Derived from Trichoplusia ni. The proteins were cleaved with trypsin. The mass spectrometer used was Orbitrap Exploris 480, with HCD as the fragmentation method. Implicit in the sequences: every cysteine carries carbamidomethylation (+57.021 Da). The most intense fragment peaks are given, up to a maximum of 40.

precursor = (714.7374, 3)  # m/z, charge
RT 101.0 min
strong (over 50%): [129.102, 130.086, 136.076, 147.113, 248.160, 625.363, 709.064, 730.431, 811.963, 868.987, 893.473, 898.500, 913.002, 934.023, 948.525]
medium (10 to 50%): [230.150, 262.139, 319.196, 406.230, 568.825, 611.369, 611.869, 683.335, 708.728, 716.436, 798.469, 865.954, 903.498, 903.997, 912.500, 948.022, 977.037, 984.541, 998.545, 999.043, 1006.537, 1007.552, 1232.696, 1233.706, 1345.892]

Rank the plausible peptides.
YWRFRTLLLPLYNSATK
Confidence: 0.90

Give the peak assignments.
y1-H2O 129.102
y1-NH3 130.086
Imm-Y 136.076
y1 147.113
y2-H2O 230.150
y2 248.160
y3 319.196
y4 406.230
b8^2 568.825
b9^2 625.363
y6 683.335
prec-H2O^3 708.728
prec-NH3^3 709.064
b11^2 730.431
b12^2 811.963
b13^2 868.987
y8 893.473
b14-H2O^2 903.498
b14-H2O^2 iso1 903.997
b14^2 912.500
b14^2 iso1 913.002
b15^2 948.022
b15^2 iso1 948.525
b16^2 998.545
b16^2 iso1 999.043
b9-NH3 1232.696
b9-NH3 iso1 1233.706

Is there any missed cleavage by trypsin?
The chain stayed uncut after R3 and R5, which makes 2.